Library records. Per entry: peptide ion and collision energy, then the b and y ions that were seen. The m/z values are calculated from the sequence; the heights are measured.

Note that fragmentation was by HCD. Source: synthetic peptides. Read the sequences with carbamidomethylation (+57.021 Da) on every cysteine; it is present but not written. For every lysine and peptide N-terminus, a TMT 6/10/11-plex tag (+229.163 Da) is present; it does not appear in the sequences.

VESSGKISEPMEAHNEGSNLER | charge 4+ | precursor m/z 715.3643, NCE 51
[1055.49, 8.0] = y9
[918.43, 32.0] = y8
[866.96, 9.0] = b12²⁺
[804.38, 23.0] = y7
[802.44, 12.0] = b11²⁺
[736.92, 21.0] = b10²⁺
[688.40, 66.0] = b9²⁺
[675.34, 44.0] = y6
[632.35, 17.0] = b4
[623.87, 40.0] = b8²⁺
[580.36, 35.0] = b7²⁺
[545.31, 27.0] = b3
[531.29, 5.0] = y4
[523.82, 99.0] = b6²⁺
[458.28, 51.0] = b2
[417.25, 8.0] = y3
[329.24, 44.0] = b1
[304.16, 12.0] = y2
[175.12, 100.0] = y1

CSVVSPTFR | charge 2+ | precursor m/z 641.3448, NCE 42
[960.50, 5.0] = b7
[892.49, 18.0] = y8
[805.46, 7.0] = y7
[762.40, 41.0] = b5
[706.39, 12.0] = y6
[675.37, 53.0] = b4
[607.32, 13.0] = y5
[576.30, 72.0] = b3
[520.29, 19.0] = y4
[477.23, 49.0] = b2
[423.24, 2.0] = y3
[390.20, 31.0] = b1
[322.19, 13.0] = y2
[175.12, 100.0] = y1

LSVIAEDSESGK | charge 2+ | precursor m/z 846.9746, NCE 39
[1350.69, 12.0] = y11
[1317.67, 3.0] = b11
[1263.66, 5.0] = y10
[1260.65, 2.0] = b10
[1173.62, 7.0] = b9
[1164.59, 19.0] = y9
[1051.51, 32.0] = y8
[1044.58, 4.0] = b8
[980.47, 14.0] = y7
[957.55, 24.0] = b7
[851.43, 21.0] = y6
[842.52, 13.0] = b6
[736.40, 56.0] = y5
[713.48, 23.0] = b5
[649.37, 10.0] = y4
[642.44, 49.0] = b4
[529.35, 83.0] = b3
[520.33, 46.0] = y3
[433.30, 28.0] = y2
[430.29, 100.0] = b2
[376.28, 23.0] = y1
[343.25, 58.0] = b1

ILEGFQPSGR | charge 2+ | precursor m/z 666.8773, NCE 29
[1158.64, 15.0] = b9
[1101.61, 5.0] = b8
[990.50, 100.0] = y9
[917.53, 92.0] = b6
[877.42, 41.0] = y8
[789.47, 28.0] = b5
[748.37, 75.0] = y7
[691.35, 4.0] = y6
[642.40, 17.0] = b4
[585.38, 54.0] = b3
[456.34, 31.0] = b2
[416.23, 30.0] = y4
[343.25, 86.0] = b1
[175.12, 19.0] = y1

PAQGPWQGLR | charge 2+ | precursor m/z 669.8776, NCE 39
[1051.55, 14.0] = b8
[1012.53, 16.0] = y9
[994.53, 12.0] = b7
[941.50, 14.0] = y8
[866.47, 17.0] = b6
[813.44, 31.0] = y7
[756.42, 16.0] = y6
[680.39, 4.0] = b5
[659.36, 4.0] = y5
[583.34, 78.0] = b4
[526.32, 53.0] = b3
[473.28, 10.0] = y4
[398.26, 48.0] = b2
[345.22, 19.0] = y3
[327.22, 6.0] = b1
[288.20, 5.0] = y2
[175.12, 100.0] = y1

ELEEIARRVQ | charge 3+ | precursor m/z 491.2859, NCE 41
[1000.55, 1.0] = y8
[914.50, 2.0] = b6
[843.47, 4.0] = b5
[742.47, 1.0] = y6
[730.38, 61.0] = b4
[663.39, 2.0] = b9²⁺
[629.38, 2.0] = y5
[613.86, 2.0] = b8²⁺
[601.34, 100.0] = b3
[557.32, 13.0] = y9²⁺
[535.81, 11.0] = b7²⁺
[500.78, 4.0] = y8²⁺
[472.30, 87.0] = b2
[436.26, 13.0] = y7²⁺
[402.25, 11.0] = y3
[371.74, 19.0] = y6²⁺
[359.21, 81.0] = b1
[315.20, 2.0] = y5²⁺
[246.14, 4.0] = y2
[147.08, 12.0] = y1

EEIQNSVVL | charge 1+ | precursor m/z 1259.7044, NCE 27
[1128.61, 100.0] = b8
[1029.54, 94.0] = b7
[930.47, 54.0] = b6
[843.44, 33.0] = b5
[729.40, 39.0] = b4
[659.37, 1.0] = y6
[601.34, 38.0] = b3
[488.26, 25.0] = b2
[359.21, 10.0] = b1

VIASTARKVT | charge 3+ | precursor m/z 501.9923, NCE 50
[928.58, 6.0] = b7
[772.48, 8.0] = b6
[701.44, 11.0] = b5
[600.39, 27.0] = b4
[576.39, 14.0] = y3
[513.36, 56.0] = b3
[464.79, 6.0] = b7²⁺
[442.32, 72.0] = b2
[329.24, 100.0] = b1
[120.07, 4.0] = y1

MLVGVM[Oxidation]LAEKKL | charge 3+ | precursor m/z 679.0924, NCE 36
[1159.78, 8.3] = y6
[1046.70, 16.7] = y5
[975.66, 16.7] = y4
[876.49, 8.3] = b6
[846.62, 16.7] = y3
[838.03, 16.7] = y11²⁺
[781.49, 16.7] = y10²⁺
[731.96, 25.0] = y9²⁺
[729.45, 50.0] = b5
[653.91, 8.3] = y7²⁺
[630.38, 58.3] = b4
[580.39, 33.3] = y6²⁺
[573.36, 91.7] = b3
[523.85, 41.7] = y5²⁺
[489.36, 50.0] = y2
[488.33, 25.0] = y4²⁺
[474.29, 91.7] = b2
[423.81, 75.0] = y3²⁺
[361.21, 100.0] = b1

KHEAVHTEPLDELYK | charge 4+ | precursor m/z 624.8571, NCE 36
[1235.67, 2.0] = y8
[1106.63, 13.0] = y7
[1023.64, 12.0] = b5
[1009.58, 9.0] = y6
[924.57, 6.0] = b4
[923.00, 9.0] = b12²⁺
[896.49, 35.0] = y5
[858.48, 43.0] = b11²⁺
[853.53, 4.0] = b3
[800.96, 7.0] = b10²⁺
[781.47, 24.0] = y4
[744.42, 4.0] = b9²⁺
[695.90, 62.0] = b8²⁺
[652.42, 27.0] = y3
[631.37, 12.0] = b7²⁺
[618.34, 5.0] = y8²⁺
[615.67, 10.0] = b12³⁺
[587.43, 2.0] = b1
[580.85, 41.0] = b6²⁺
[572.65, 34.0] = b11³⁺
[553.82, 6.0] = y7²⁺
[539.34, 100.0] = y2
[534.31, 4.0] = b10³⁺
[512.32, 46.0] = b5²⁺
[496.62, 20.0] = b9³⁺
[464.27, 25.0] = b8³⁺
[462.79, 24.0] = b4²⁺
[427.27, 9.0] = b3²⁺
[421.25, 14.0] = b7³⁺
[387.57, 11.0] = b6³⁺
[376.28, 56.0] = y1
[362.75, 2.0] = b2²⁺
[294.22, 2.0] = b1²⁺
[270.17, 3.0] = y2²⁺